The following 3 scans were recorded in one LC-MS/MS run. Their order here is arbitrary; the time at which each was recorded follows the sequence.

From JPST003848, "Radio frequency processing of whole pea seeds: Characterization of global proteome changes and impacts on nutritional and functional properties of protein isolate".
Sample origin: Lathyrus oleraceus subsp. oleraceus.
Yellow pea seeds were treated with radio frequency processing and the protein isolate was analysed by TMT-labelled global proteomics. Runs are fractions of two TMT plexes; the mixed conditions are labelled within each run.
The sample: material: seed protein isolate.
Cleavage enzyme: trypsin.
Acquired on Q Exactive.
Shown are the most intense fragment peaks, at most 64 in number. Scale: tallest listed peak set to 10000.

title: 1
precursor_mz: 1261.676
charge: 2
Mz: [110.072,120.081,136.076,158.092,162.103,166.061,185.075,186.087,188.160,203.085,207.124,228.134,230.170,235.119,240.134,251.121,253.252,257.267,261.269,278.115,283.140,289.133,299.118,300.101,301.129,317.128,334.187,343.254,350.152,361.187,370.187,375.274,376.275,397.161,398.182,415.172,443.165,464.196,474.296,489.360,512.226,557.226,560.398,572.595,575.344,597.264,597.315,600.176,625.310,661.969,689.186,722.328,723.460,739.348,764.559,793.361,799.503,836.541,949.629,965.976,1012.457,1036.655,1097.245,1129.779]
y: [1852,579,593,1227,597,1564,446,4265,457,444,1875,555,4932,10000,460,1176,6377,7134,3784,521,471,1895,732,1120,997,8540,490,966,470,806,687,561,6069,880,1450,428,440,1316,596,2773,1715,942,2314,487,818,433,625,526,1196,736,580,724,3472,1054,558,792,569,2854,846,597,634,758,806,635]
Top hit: NAMFVPHYNLNANSIIYALK[+229.1629] (confident)
Fragment matches:
ion	m/z
Imm-H	110.072
Imm-F	120.081
Imm-Y	136.076
a2	158.092
b2	186.087
tag ion	230.170
a3	289.133
b3-H2O	299.118
b3-NH3	300.101
b3	317.128
int. VPH	334.187
int. AMF	350.152
y1	376.275
int. PHY	398.182
int. HYN	415.172
b4	464.196
y2	489.360
int. PHYN	512.226
y3	560.398
int. PHYNL	625.310
y4	723.460
int. PHYNLN	739.348
y5	836.541
y6	949.629
y7	1036.655
Elution time: 74.8 minutes

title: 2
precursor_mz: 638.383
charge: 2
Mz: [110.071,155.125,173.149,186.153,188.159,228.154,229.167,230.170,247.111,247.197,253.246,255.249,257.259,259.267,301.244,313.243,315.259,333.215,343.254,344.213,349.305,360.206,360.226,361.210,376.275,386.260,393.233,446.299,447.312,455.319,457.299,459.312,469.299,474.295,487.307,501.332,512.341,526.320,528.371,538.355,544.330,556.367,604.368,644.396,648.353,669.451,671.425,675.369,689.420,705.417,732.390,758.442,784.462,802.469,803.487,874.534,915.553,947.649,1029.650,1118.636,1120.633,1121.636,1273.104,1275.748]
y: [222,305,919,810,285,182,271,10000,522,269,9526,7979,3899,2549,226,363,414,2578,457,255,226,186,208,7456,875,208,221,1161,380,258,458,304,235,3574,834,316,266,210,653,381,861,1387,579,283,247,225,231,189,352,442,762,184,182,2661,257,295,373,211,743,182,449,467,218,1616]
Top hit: [+229.1629]-MIPTK[+229.1629]PM (probable)
Fragment matches:
ion	m/z
tag ion	230.170
y2	247.111
a1	333.215
b1	361.210
a2	446.299
b2	474.295
int. PTK[+229.1629]-H2O	538.355
int. PTK[+229.1629]	556.367
y3	604.368
int. IPTK[+229.1629]	669.451
y4	705.417
y5-H2O	784.462
y5	802.469
y6	915.553
b5	1029.650
parent	1275.748
Elution time: 52.6 minutes

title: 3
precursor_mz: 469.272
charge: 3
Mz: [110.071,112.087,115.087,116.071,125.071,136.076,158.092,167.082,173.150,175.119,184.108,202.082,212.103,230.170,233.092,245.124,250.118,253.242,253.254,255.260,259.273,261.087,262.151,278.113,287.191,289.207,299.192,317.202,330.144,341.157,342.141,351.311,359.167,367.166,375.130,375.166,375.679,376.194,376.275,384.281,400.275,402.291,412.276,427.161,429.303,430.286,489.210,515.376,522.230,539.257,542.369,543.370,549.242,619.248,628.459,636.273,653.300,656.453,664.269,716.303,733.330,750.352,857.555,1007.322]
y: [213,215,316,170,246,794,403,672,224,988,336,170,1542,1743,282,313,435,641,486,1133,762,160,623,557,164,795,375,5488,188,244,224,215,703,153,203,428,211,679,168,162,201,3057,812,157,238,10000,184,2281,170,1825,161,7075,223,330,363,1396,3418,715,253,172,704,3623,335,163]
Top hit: [+229.1629]-SLLLPNYNSR (confident)
Fragment matches:
ion	m/z
Imm-R-NH3	112.087
Imm-Y	136.076
y1-NH3	158.092
y1	175.119
int. PN-CO	184.108
int. NS	202.082
int. PN	212.103
tag ion	230.170
y2-NH3	245.124
int. NY-CO	250.118
y2	262.151
int. NY	278.113
a1	289.207
b1	317.202
y3-NH3	359.167
y6-NH3^2+	367.166
int. PNY	375.166
y6^2+	375.679
y3	376.194
a2	402.291
b2-H2O	412.276
b2	430.286
int. PNYN	489.210
a3	515.376
y4-NH3	522.230
y4	539.257
b3	543.370
a4	628.459
y5-NH3	636.273
y5	653.300
b4	656.453
y6-NH3	733.330
y6	750.352
Elution time: 52.8 minutes